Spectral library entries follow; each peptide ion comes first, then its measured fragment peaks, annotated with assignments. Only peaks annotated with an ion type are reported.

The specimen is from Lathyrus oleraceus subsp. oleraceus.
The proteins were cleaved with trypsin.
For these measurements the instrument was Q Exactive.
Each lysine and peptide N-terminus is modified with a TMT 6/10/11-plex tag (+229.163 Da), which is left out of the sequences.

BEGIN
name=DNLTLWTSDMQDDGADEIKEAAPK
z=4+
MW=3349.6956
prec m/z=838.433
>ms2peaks
159.092; 64% <immonium W>
230.170; 51% <tag ion>
244.093; 5% <QD internal>
260.106; 3% <MQ internal>
286.103; 8% <TSD-H2O internal>
288.134; 4% <WT internal>
304.113; 8% <TSD internal>
345.197; 10% <b1+>
359.121; 3% <QDD internal>
376.275; 27% <y1+>
431.245; 5% <a2+>
459.240; 24% <b2+>
473.328; 100% <y2+>
487.308; 6% <KE internal>
544.328; 18% <a3+>
544.366; 16% <y3+>
572.324; 35% <b3+>
600.391; 6% <EIK internal>
615.403; 14% <y4+>
645.376; 11% <a4+>
655.360; 45% <b4-H2O+>
673.371; 82% <b4+>
729.435; 4% <EIKE internal>
744.446; 9% <y5+>
758.461; 15% <a5+>
768.446; 31% <b5-H2O+>
785.454; 3% <y11-NH3++>
786.456; 99% <b5+>
972.533; 34% <b6+>
1038.542; 4% <y15++>
1055.567; 4% <b7-H2O+>
1073.574; 7% <b7+>
1101.706; 27% <y6+>
1214.784; 17% <y7+>
1275.638; 16% <b9+>
1325.828; 7% <y8-H2O+>
1343.832; 26% <y8+>
1458.859; 14% <y9+>
1529.891; 6% <y10+>
1586.914; 37% <y11+>
1701.942; 24% <y12+>
1816.970; 25% <y13+>
1927.007; 12% <y14-H2O+>
END
Confidence in the match: 99%

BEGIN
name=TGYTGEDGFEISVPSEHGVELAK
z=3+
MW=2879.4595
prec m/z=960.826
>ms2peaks
110.071; 29% <immonium H>
120.081; 48% <immonium F>
195.088; 7% <HG internal>
230.170; 100% <tag ion>
267.108; 6% <EH internal>
277.118; 8% <FE internal>
296.123; 6% <PSE-H2O internal>
314.134; 5% <PSE internal>
331.218; 8% <b1+>
376.276; 53% <y1+>
423.199; 15% <EHGV internal>
430.285; 10% <y2-NH3+>
447.313; 61% <y2+>
451.194; 6% <PSEH internal>
508.216; 12% <PSEHG internal>
523.310; 10% <a3+>
551.303; 15% <b3+>
560.398; 22% <y3+>
607.283; 9% <PSEHGV internal>
652.350; 19% <b4+>
689.437; 29% <y4+>
709.373; 10% <b5+>
788.505; 13% <y5+>
838.414; 16% <b6+>
845.529; 41% <y6+>
953.439; 38% <b7+>
982.590; 37% <y7+>
1010.464; 72% <b8+>
1129.538; 11% <a9+>
1157.533; 20% <b9+>
1286.576; 40% <b10+>
1295.718; 29% <y10+>
END
Confidence in the match: 99%

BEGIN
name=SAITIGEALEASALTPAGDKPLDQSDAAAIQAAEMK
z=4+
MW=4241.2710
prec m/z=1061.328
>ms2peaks
157.134; 4% <AI-CO internal>
183.077; 3% <EA-H2O internal>
185.128; 5% <AI internal>
187.071; 12% <GE internal>
201.087; 3% <EA internal>
215.139; 5% <IT internal>
226.119; 2% <PAG internal>
230.170; 32% <tag ion>
243.134; 7% <LE internal>
258.108; 6% <GEA internal>
300.156; 2% <IGE internal>
314.170; 5% <EAL internal>
317.203; 2% <b1+>
341.145; 4% <PAGD internal>
376.275; 19% <y1+>
388.239; 8% <b2+>
454.230; 2% <PLDQ internal>
473.329; 3% <a3+>
501.324; 18% <b3+>
507.316; 18% <y2+>
584.360; 8% <b4-H2O+>
602.371; 27% <b4+>
636.359; 10% <y3+>
683.430; 5% <DKPL internal>
687.461; 2% <a5+>
697.445; 13% <b5-H2O+>
698.401; 8% <PAGDK internal>
707.396; 17% <y4+>
715.455; 29% <b5+>
772.476; 34% <b6+>
778.433; 15% <y5+>
873.527; 3% <a7+>
889.465; 3% <y6-NH3+>
901.519; 68% <b7+>
906.493; 11% <y6+>
954.546; 5% <b8-H2O+>
972.556; 100% <b8+>
1019.574; 6% <y7+>
1085.641; 30% <b9+>
1090.616; 4% <y8+>
1123.118; 3% <y17++>
1161.657; 2% <y9+>
1214.683; 14% <b10+>
1232.682; 3% <y10+>
1285.722; 5% <b11+>
1372.764; 2% <b12+>
1562.808; 3% <y13+>
2245.229; 9% <y17+>
2585.367; 10% <y21+>
END
Confidence in the match: 99%

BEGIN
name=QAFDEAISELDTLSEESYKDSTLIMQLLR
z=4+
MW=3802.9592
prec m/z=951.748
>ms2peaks
120.081; 4% <immonium F>
136.076; 3% <immonium Y>
158.092; 3% <y1-NH3+>
175.119; 16% <y1+>
183.113; 5% <IS-H2O internal>
189.087; 7% <ST internal>
199.072; 7% <SE-H2O internal>
201.123; 5% <IS internal>
217.082; 23% <SE internal>
230.170; 19% <tag ion>
245.076; 6% <DE internal>
260.106; 5% <MQ internal>
288.203; 19% <y2+>
312.155; 9% <ISE-H2O internal>
330.165; 6% <ISE internal>
358.229; 11% <b1+>
373.189; 3% <IMQ internal>
429.265; 11% <b2+>
529.346; 4% <y4+>
576.334; 18% <b3+>
660.386; 7% <y5+>
691.361; 42% <b4+>
773.473; 5% <y6+>
792.411; 11% <a5+>
820.404; 61% <b5+>
863.445; 7% <a6+>
873.435; 3% <b6-H2O+>
886.553; 5% <y7+>
891.441; 100% <b6+>
963.532; 6% <y14++>
987.592; 3% <y8+>
1004.524; 30% <b7+>
1073.547; 14% <b8-H2O+>
1074.638; 18% <y9+>
1091.560; 7% <b8+>
1178.632; 5% <y18++>
1189.660; 3% <y10+>
1202.589; 4% <b9-H2O+>
1220.602; 9% <b9+>
1797.009; 12% <y13+>
2055.101; 12% <y15+>
2142.138; 36% <y16+>
2255.220; 10% <y17+>
2471.296; 8% <y19+>
END
Confidence in the match: 99%